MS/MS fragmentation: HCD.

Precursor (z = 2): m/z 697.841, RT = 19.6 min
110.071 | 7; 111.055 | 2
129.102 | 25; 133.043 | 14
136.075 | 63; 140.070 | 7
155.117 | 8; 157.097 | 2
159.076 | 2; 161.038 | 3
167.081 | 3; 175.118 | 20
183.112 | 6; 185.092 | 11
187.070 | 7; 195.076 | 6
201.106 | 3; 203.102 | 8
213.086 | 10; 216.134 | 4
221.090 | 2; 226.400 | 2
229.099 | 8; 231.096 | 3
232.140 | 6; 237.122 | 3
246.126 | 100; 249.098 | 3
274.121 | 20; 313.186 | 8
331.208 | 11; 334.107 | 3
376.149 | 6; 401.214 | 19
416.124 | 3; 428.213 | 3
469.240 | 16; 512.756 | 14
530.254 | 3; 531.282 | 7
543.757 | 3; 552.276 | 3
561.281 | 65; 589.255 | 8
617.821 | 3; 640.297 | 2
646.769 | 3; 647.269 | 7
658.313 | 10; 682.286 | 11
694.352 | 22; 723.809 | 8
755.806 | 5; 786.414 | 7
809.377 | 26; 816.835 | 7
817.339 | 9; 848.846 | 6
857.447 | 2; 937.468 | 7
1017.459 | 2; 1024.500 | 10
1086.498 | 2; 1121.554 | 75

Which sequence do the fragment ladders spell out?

The precursor ion at m/z 697.841 carries charge 2+, so its neutral mass is 1393.667 Da.

Beginning at water plus a proton (19.018), read the y ions from the C-terminus:
y1 175.118: +156.100 = R
y2 232.140: +57.022 = G
y3 331.208: +99.068 = V
y5 531.282: +200.074 = perhaps A + E (order unknown)
y6 694.352: +163.070 = Y
y7 809.377: +115.025 = possibly D
y8 937.468: +128.091 = K
y9 1024.500: +87.032 = S
y10 1121.554: +97.054 = P
MH+ - last y ion: 273.12 = perhaps C(+57.02) + L/I, or S + W (order unknown)

Reading, N- to C-terminus: [273.12]PSK[115.025]Y[200.074]VGR (unresolved stretches are given as masses).

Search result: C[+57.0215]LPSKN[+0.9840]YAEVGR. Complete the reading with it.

273.12 Da is C[+57.0215]L, whose residues add up to 273.115.
115.025 Da is N[+0.9840], whose residues add up to 115.027.
200.074 Da is AE, whose residues add up to 200.080.
Total: 1393.666 Da calculated, 1393.667 Da from the precursor.

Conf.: very high
Fragment assignments:
175.118 y1
232.140 y2
331.208 y3
531.282 y5
694.352 y6
809.377 y7
937.468 y8
469.240 y8^2+
1024.500 y9
512.756 y9^2+
1121.554 y10
561.281 y10^2+
617.821 y11^2+
274.121 b2
552.276 y10-H2O^2+
133.043 a1
246.126 a2
129.102 internal VG-CO
157.097 internal VG
167.081 internal PS-H2O
185.092 internal PS
216.134 internal SK
313.186 internal PSK
428.213 internal PSKN[+0.9840]
136.075 immonium Y